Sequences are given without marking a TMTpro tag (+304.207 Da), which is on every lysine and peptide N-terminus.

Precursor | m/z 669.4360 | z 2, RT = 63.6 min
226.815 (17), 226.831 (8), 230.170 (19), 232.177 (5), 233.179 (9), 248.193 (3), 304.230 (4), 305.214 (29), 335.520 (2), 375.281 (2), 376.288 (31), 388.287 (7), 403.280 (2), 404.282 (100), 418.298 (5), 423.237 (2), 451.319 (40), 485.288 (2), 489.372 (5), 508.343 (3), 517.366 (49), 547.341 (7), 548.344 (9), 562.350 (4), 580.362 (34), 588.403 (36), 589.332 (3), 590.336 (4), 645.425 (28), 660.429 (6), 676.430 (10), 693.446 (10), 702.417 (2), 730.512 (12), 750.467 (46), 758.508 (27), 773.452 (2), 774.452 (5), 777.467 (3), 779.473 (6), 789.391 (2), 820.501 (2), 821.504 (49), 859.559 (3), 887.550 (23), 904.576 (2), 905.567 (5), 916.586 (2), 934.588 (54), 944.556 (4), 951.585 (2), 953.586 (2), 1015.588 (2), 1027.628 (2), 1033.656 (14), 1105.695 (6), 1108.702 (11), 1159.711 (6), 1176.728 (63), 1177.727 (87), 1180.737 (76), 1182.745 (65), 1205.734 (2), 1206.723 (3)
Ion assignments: 451.319 (y_1 +K), 580.362 (y_2 +E), 693.446 (y_3 +I), 750.467 (y_4 +G), 821.504 (y_5 +A), 934.588 (y_6 +I), 404.282 (b_1 +V), 517.366 (b_2 +I), 588.403 (b_3 +A), 645.425 (b_4 +G), 758.508 (b_5 +I), 887.550 (b_6 +E), 562.350 (y_2-H2O), 916.586 (y_6-H2O), 376.288 (a_1), 489.372 (a_2), 730.512 (a_5), 859.559 (a_6), 660.429 (p-H2O^2+), 305.214 (whole tag)
Peptide matches:
- VIAGIEK (prob. 50%)
- VLAGIEK (prob. 50%)
The sequence fits with Ile and with Leu.

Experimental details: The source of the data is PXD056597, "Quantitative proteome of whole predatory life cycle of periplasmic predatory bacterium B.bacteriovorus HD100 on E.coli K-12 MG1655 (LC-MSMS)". The sample derives from Bdellovibrio bacteriovorus HD100. Sample conditions: strain: HD100 and K-12 MG1655; material: cell pellet; genotype: wild type; medium: Ca/HEPES buffer. Protease used: trypsin. Recorded on Orbitrap Fusion Lumos.